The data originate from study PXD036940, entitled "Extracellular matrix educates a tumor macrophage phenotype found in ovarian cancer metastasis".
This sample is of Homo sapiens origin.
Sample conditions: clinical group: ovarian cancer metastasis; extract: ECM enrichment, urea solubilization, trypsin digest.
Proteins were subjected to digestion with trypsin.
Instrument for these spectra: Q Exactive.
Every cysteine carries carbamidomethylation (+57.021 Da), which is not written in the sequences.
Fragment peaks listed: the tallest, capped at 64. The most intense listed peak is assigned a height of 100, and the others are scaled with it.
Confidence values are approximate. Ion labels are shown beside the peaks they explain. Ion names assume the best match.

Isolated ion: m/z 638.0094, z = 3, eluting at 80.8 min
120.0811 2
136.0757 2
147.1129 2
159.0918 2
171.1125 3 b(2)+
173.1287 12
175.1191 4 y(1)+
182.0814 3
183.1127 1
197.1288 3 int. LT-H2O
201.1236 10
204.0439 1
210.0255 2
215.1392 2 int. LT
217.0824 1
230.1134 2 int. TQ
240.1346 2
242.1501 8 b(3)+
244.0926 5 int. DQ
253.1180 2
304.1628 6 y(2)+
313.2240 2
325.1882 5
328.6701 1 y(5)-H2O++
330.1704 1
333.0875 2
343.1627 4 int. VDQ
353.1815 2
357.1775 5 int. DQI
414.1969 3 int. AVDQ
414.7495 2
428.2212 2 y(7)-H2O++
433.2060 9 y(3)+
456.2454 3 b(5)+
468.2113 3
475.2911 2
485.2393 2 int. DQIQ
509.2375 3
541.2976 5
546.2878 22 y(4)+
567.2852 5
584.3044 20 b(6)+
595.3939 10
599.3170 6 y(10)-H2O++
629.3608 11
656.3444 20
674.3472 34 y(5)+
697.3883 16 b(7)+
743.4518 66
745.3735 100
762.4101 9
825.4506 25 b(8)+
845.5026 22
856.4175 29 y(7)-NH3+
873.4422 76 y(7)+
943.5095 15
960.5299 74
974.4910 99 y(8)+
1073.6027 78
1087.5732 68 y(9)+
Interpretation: IGAVDQIQLTQAQLEER, firm
Modifications: none; Formula: C81H138N24O29; Calculated monoisotopic mass: 1911.0062 Da; Share of listed intensity explained: 49%; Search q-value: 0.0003; Protein match: Caveolae-associated protein 1 (CAVIN1, Q6NZI2); Taxon: Homo sapiens; Observed mass: 1911.006 Da